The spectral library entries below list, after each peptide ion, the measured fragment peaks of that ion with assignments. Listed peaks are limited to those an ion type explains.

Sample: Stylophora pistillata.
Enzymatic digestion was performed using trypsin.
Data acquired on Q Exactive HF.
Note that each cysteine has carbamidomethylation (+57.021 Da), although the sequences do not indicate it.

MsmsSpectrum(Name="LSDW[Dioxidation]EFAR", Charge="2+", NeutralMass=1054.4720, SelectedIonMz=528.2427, ions=[(102.055,8,"imm(E)"),(112.087,8,"imm(R-NH3)"),(120.081,63,"imm(F)"),(158.092,9,"y1-NH3"),(173.128,30,"a2"),(175.118,62,"y1"),(183.112,7,"b2-H2O"),(201.123,22,"b2"),(203.065,7,"SD internal"),(219.112,5,"FA internal"),(246.156,16,"y2"),(393.224,20,"y3"),(522.265,12,"y4"),(723.307,9,"y5-NH3"),(740.334,24,"y5"),(855.358,51,"y6"),(924.384,8,"y7-H2O"),(942.391,100,"y7")])
Conf.: fairly high, 90%

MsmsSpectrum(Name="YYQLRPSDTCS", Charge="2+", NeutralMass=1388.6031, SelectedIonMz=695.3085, ions=[(101.071,18,"imm(Q)"),(136.076,100,"imm(Y)"),(266.080,36,"y2"),(299.138,68,"a2"),(327.133,23,"b2"),(724.376,43,"b5"),(822.345,24,"y7"),(935.421,21,"y8"),(1023.486,48,"b8"),(1063.479,64,"y9"),(1124.530,34,"b9")])
Conf.: high, 99%

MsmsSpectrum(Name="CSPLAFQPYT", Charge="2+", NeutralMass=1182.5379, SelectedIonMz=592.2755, ions=[(101.071,13,"imm(Q)"),(120.081,95,"imm(F)"),(136.076,78,"imm(Y)"),(220.075,33,"a2"),(248.069,29,"b2"),(265.118,34,"y2-H2O"),(282.181,53,"PLA internal"),(283.128,63,"y2"),(327.112,13,"b3-H2O"),(345.122,16,"b3"),(347.171,14,"AFQ internal"),(362.171,73,"y3-H2O"),(380.181,100,"y3"),(429.250,17,"PLAF internal"),(430.211,23,"a4"),(458.206,27,"b4"),(490.228,52,"y4-H2O"),(501.251,22,"a5"),(508.243,13,"y4"),(529.244,86,"b5"),(557.307,44,"PLAFQ internal"),(676.310,39,"b6"),(804.368,28,"b7")])
Conf.: high, 99%

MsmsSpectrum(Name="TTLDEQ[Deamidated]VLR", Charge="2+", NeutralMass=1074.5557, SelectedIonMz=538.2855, ions=[(112.087,8,"imm(R-NH3)"),(158.092,7,"y1-NH3"),(175.107,43,"a2"),(175.118,50,"y1"),(185.092,21,"b2-H2O"),(187.144,24,"TL-CO internal"),(197.128,5,"TL-H2O internal"),(201.123,17,"LD-CO internal"),(203.102,36,"b2"),(215.139,10,"TL internal"),(229.118,14,"LD internal"),(288.202,12,"y2"),(298.175,10,"b3-H2O"),(387.270,13,"y3"),(516.311,13,"y4"),(645.354,41,"y5"),(760.379,100,"y6"),(873.464,82,"y7"),(974.514,5,"y8")])
Conf.: high, 99%

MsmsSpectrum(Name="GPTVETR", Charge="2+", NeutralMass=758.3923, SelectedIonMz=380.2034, ions=[(127.087,62,"a2"),(155.081,39,"b2"),(175.119,28,"y1"),(252.643,11,"y4^2"),(256.129,10,"b3"),(259.140,7,"y2-NH3"),(276.167,49,"y2"),(351.693,7,"y6^2"),(405.208,54,"y3"),(504.278,67,"y4"),(605.325,100,"y5")])
Conf.: high, 99%